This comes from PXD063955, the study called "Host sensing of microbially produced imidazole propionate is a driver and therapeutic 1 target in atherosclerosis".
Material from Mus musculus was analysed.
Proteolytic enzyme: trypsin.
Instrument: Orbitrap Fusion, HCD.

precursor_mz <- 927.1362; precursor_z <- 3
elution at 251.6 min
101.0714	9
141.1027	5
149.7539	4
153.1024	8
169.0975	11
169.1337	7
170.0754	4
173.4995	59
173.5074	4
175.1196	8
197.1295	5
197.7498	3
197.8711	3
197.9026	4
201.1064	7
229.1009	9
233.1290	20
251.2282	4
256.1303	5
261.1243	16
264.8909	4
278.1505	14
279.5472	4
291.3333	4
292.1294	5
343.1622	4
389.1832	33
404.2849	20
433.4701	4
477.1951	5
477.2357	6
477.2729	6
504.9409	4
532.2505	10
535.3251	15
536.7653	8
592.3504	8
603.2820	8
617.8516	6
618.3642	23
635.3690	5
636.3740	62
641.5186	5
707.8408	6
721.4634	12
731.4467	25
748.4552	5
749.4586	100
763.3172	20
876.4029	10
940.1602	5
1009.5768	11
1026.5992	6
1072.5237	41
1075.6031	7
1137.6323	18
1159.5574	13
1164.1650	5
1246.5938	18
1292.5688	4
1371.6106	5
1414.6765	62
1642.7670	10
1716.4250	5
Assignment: [+304.2071]-VMTIPYQPMPASSPVIC[+57.0215]AGGQDR [0.99]
Chemical formula: C114[13C]7H196N30[15N]2O36S3 | Share of listed intensity explained: 75% | Organism: Mus musculus | Order not fixed by the main ion series: P5-Y6, P8-M9, P10-A11, P14-V15, G19-D22
Interpreted peaks:
101.0714	9 = immonium Q
141.1027	5 = internal-PA-28
149.7539	4 = unknown
153.1024	8 = unknown
169.0975	11 = internal-PA
169.1337	7 = internal-PV-28
170.0754	4 = unknown
173.4995	59 = unknown
173.5074	4 = unknown
175.1196	8 = y(1)
197.1295	5 = internal-PV
197.7498	3 = unknown
197.8711	3 = unknown
197.9026	4 = unknown
201.1064	7 = internal-PM-28
229.1009	9 = internal-PM
233.1290	20 = internal-PY-28
251.2282	4 = unknown
256.1303	5 = internal-PAS
261.1243	16 = internal-PY
264.8909	4 = unknown
278.1505	14 = unknown
279.5472	4 = unknown
291.3333	4 = unknown
292.1294	5 = internal-YQ
343.1622	4 = internal-PASS
389.1832	33 = internal-PYQ
404.2849	20 = b(1)
433.4701	4 = unknown
477.1951	5 = unknown
477.2357	6 = unknown
477.2729	6 = unknown
504.9409	4 = unknown
532.2505	10 = y(5)
535.3251	15 = b(2)
536.7653	8 = y(10)^2
592.3504	8 = unknown
603.2820	8 = y(6)
617.8516	6 = unknown
618.3642	23 = b(3)-18
635.3690	5 = unknown
636.3740	62 = b(3)
641.5186	5 = unknown
707.8408	6 = y(14)^2
721.4634	12 = a(4)
731.4467	25 = b(4)-18
748.4552	5 = unknown
749.4586	100 = b(4)
763.3172	20 = y(7)
876.4029	10 = y(8)
940.1602	5 = unknown
1009.5768	11 = b(6)
1026.5992	6 = unknown
1072.5237	41 = y(10)
1075.6031	7 = unknown
1137.6323	18 = b(7)
1159.5574	13 = y(11)
1164.1650	5 = unknown
1246.5938	18 = y(12)
1292.5688	4 = unknown
1371.6106	5 = unknown
1414.6765	62 = y(14)
1642.7670	10 = y(16)
1716.4250	5 = unknown